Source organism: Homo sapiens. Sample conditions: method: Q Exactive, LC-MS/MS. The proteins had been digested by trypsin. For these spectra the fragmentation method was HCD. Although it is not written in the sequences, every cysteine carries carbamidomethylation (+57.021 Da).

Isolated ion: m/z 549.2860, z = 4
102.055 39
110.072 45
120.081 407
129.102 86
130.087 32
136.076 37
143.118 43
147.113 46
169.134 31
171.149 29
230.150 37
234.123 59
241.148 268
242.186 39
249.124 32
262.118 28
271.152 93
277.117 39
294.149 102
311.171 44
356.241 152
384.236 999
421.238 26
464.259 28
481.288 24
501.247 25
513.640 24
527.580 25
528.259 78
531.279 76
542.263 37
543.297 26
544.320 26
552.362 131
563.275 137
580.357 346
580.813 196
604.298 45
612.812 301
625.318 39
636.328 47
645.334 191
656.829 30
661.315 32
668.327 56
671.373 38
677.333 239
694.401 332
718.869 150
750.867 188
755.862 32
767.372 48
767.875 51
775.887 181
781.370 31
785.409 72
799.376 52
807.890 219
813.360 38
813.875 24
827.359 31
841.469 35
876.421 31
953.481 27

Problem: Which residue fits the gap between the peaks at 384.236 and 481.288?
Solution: It works out to 97.052, which fits proline (P) (residue mass 97.053).

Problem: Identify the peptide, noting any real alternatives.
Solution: RNLPVNFEVARESGPPHM(ox)K
Posterior probability: 0.99
Other possibilities: none close

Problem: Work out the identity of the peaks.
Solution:
y1: 147.113
y2: 294.149
y4: 528.259
y5: 625.318
y10++: 563.275
y11++: 612.812
y12++: 677.333
y13++: 750.867
y14++: 807.890
y16+++: 604.298
b2: 271.152
b3: 384.236
b4: 481.288
b4++: 241.148
b5: 580.357
b6: 694.401
b7: 841.469
b7++: 421.238
b14++: 785.409
y1-H2O: 129.102
y1-NH3: 130.087
y2-CH4SO: 230.150
y10-CH4SO++: 531.279
y11-CH4SO++: 580.813
y12-CH4SO++: 645.334
y12-H2O++: 668.327
y13-CH4SO++: 718.869
y14-CH4SO++: 775.887
y14-NH3++: 799.376
b4-NH3: 464.259
b8-NH3: 953.481
a3: 356.241
a5: 552.362
int NF-CO: 234.123
int FE-CO: 249.124
int NF: 262.118
int FE: 277.117
int PVN: 311.171
E immonium: 102.055
H immonium: 110.072
F immonium: 120.081